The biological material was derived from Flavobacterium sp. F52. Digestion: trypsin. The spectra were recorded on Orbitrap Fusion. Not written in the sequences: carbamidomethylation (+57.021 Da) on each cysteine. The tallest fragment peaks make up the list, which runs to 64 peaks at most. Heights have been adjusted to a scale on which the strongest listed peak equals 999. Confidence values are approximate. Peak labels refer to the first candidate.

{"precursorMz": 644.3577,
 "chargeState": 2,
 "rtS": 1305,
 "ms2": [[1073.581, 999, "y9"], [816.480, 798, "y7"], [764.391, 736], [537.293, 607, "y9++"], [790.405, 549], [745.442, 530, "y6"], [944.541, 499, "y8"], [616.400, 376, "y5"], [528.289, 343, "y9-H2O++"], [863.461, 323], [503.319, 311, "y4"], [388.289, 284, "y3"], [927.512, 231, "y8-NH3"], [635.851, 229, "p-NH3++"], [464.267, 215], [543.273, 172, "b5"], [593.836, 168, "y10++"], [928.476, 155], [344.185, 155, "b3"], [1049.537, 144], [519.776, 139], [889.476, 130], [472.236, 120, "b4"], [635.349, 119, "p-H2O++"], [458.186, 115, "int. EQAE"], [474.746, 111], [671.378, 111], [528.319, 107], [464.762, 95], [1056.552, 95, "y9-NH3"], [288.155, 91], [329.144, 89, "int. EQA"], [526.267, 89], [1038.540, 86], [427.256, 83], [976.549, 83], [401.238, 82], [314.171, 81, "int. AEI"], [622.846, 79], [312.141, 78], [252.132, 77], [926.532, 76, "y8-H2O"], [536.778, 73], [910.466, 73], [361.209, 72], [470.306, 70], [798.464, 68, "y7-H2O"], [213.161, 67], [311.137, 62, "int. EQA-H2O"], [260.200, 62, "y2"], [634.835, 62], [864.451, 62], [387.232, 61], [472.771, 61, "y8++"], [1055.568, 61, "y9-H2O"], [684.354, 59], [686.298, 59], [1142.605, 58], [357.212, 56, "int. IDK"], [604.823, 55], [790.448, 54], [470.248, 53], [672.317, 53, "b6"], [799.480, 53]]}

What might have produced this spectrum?
1. TIEQAEIDKLK	98%

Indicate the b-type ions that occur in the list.
b3, b4, b5 and b6.

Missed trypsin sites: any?
1 altogether: after K9.